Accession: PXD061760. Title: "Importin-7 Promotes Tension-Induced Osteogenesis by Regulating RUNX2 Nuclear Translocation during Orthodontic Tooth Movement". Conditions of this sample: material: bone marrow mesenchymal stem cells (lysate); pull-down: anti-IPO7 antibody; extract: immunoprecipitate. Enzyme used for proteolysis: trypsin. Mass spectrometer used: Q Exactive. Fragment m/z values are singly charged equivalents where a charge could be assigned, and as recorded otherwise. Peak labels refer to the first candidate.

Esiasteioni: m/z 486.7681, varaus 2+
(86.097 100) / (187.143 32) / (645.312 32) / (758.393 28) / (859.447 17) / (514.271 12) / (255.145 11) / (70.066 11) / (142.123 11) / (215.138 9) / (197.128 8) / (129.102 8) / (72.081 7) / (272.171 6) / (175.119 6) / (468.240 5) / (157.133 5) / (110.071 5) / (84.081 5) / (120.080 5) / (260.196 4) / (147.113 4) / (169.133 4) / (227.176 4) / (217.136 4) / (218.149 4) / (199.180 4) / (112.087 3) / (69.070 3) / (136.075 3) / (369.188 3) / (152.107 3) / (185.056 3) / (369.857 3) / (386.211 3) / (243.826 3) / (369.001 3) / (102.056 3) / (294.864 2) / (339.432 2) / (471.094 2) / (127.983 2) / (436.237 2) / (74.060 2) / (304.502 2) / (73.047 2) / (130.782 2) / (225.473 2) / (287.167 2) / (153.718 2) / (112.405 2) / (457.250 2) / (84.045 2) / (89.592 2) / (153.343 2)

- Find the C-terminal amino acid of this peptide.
  R = arginine.

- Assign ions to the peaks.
  70.066: imm(P), 74.060: imm(T), 84.045: imm(Q-NH3), 86.097: imm(L/I), 112.087: imm(R-NH3), 175.119: y1, 187.143: a2, 197.128: b2-H2O, 215.138: b2, 255.145: y2-NH3, 272.171: y2, 369.188: y3-NH3, 386.211: y3, 514.271: y4, 645.312: y5, 758.393: y6, 859.447: y7

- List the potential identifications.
  ITIMQNPR (99%)

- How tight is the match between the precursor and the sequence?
  Compared with the calculated m/z (486.7684), the error amounts to -0.6 ppm.

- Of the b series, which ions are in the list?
  b2.